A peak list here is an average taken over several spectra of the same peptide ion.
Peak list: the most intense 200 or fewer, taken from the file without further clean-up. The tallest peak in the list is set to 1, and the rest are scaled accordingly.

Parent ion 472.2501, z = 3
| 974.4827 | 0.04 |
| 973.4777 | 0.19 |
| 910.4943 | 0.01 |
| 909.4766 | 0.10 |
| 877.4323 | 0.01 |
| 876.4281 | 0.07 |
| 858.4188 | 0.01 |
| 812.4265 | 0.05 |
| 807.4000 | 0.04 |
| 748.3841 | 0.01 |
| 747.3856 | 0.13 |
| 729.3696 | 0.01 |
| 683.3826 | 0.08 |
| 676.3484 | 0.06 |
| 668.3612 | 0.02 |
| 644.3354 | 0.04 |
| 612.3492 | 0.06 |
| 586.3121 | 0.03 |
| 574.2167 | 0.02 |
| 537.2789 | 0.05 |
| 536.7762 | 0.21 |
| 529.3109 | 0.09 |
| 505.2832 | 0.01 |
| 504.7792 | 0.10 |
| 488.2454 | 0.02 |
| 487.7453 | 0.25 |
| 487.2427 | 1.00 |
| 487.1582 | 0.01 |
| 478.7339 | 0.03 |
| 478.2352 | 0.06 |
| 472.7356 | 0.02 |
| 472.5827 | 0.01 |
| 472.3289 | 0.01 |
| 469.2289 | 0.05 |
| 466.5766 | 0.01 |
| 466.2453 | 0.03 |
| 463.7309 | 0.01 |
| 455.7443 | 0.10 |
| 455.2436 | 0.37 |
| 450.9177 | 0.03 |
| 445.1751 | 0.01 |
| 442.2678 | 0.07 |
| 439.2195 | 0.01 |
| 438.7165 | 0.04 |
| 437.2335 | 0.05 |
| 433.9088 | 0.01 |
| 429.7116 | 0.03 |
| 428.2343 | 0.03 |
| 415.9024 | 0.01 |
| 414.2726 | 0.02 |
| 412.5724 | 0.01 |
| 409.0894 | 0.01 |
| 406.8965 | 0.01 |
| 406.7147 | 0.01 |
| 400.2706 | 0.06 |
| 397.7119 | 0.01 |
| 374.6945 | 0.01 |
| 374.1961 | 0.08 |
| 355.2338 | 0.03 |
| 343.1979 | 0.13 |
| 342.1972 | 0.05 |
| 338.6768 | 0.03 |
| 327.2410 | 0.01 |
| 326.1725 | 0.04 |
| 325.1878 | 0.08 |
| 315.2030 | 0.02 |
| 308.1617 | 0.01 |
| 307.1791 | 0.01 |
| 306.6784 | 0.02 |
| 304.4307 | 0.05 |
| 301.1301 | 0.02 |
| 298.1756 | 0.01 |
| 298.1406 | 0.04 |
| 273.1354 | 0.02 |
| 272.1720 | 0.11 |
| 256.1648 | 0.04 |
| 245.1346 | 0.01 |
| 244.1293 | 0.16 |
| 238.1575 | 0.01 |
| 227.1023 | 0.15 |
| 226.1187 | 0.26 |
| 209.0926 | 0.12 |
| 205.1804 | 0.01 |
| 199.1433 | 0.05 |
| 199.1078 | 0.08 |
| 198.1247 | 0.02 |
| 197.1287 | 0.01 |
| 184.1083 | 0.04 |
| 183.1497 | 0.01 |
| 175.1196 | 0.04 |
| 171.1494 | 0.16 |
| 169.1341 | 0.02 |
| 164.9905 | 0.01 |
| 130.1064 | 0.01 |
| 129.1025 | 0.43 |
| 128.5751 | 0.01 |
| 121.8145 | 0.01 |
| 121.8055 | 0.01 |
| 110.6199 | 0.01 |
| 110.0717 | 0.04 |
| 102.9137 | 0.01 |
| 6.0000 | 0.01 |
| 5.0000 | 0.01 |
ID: DKVVPEAM(+15.99)EKPR (prob. 99%)
Mods: oxidation on M8
Formula: C60H103N17O20S
Calculated mass: 1413.7286 Da
Matched intensity: 79%
Cleavages seen: 11 of 11
Taxon: Escherichia coli
Ions assigned: y8++ (487.2427) | y8-CH4SO++ (455.2436) | b2-H2O+ (226.1187) | y8++ M+1 (487.7453) | y9++ (536.7762) | y8+ (973.4777) | int. VV-CO (171.1494) | b2+ (244.1293) | b2-NH3+ (227.1023) | b3+ (343.1979) | y6+ (747.3856) | y2+ (272.1720) | y8-CH4SO++ M+1 (455.7443) | y8-CH4SO+ (909.4766) | y9-CH4SO++ (504.7792) | y4+ (529.3109) | b3-H2O+ (325.1878) | y6++ (374.1961) | y6-CH4SO+ (683.3826) | y7+ (876.4281) | b4+ (442.2678) | y3+ (400.2706) | y8-H2O++ (478.2352) | y5-CH4SO+ (612.3492) | y5+ (676.3484) | int. VV (199.1433) | y9++ M+1 (537.2789) | y7-CH4SO+ (812.4265) | y6-CH4SO++ (342.1972) | int. PEA (298.1406) | y7++ (438.7165) | b3-NH3+ (326.1725) | y8+ M+1 (974.4827) | y1+ (175.1196) | y5++ (338.6768) | y10++ (586.3121) | p-CH4SO+++ (450.9177) | y7-H2O++ (429.7116) | p-H2O+++ (466.2453) | y8-H2O++ M+1 (478.7339) | a3+ (315.2030) | int. VP-CO (169.1341) | a4+ (414.2726) | int. PEAM(+15.99)E (574.2167) | y5-CH4SO++ (306.6784) | b6+ (668.3612) | y8++ M+2 (488.2454) | y6++ M+1 (374.6945) | y6+ M+1 (748.3841) | y11+++ (433.9088) | y8-CH4SO+ M+1 (910.4943) | y9-CH4SO++ M+1 (505.2832) | y5-CH4SO++ M+1 (307.1791) | y7++ M+1 (439.2195) | p-H2O+++ M+1 (466.5766) | int. VP (197.1287) | y7-H2O+ (858.4188) | int. KVV (327.2410) | y7-CH4SO++ (406.7147) | int. PEAM(+15.99) (445.1751) | y6-H2O+ (729.3696) | y7+ M+1 (877.4323) | b2+ M+1 (245.1346)

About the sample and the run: Species: Escherichia coli. Precursors were fragmented using HCD.